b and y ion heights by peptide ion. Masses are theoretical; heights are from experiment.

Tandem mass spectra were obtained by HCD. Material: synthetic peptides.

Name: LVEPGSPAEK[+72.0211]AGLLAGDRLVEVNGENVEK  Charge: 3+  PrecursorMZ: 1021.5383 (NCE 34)
147.113 57 y1
213.160 100 b2
276.155 52 y2
342.202 34 b3
375.224 25 y3
489.267 39 y4
675.331 32 y6
956.510 51 y18^2+
1151.594 33 b11
1156.608 54 y21^2+
1229.637 26 y11
1240.653 31 y23^2+
1385.738 24 y12

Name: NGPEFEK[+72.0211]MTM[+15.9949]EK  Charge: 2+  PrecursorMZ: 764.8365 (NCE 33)
147.113 69 y1
172.072 17 b2
269.124 46 b3
276.155 34 y2
398.167 17 b4
423.191 47 y3
524.238 85 y4
655.279 66 y5
679.304 18 y10^2+
855.395 78 y6
984.438 100 y7
1131.506 85 y8
1260.549 17 y9
1357.601 23 y10

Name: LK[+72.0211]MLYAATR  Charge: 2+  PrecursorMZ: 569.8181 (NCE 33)
175.119 7 y1
276.167 2 y2
314.207 31 b2
347.204 3 y3
418.241 10 y4
445.248 11 b3
513.276 2 y8^2+
558.332 1 b4
581.304 26 y5
694.388 36 y6
721.395 1 b5
825.429 100 y7
1025.545 13 y8

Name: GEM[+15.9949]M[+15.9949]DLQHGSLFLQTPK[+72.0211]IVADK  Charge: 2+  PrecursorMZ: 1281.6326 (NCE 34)
147.113 16 y1
262.140 29 y2
333.177 43 y3
432.245 70 y4
545.329 34 y5
842.498 100 y7
943.546 35 y8
974.371 19 b8
1071.604 13 y9
1184.688 15 y10
1231.508 11 b11
1378.577 9 b12
1588.895 24 y14
1725.953 30 y15

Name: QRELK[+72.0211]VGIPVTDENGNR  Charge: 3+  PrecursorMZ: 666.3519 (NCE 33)
175.119 13 y1
289.162 1 y2
346.183 2 y3
364.208 10 b5^2+
413.743 1 b6^2+
414.210 2 b3
442.253 6 b7^2+
460.226 8 y4
498.795 1 b8^2+
501.236 21 y9^2+
527.294 6 b4
589.269 16 y5
704.296 12 y6
727.410 15 b5
805.344 51 y7
826.478 7 b6
883.500 49 b7
904.412 17 y8
996.584 30 b8
1001.465 100 y9
1114.549 1 y10
1171.570 3 y11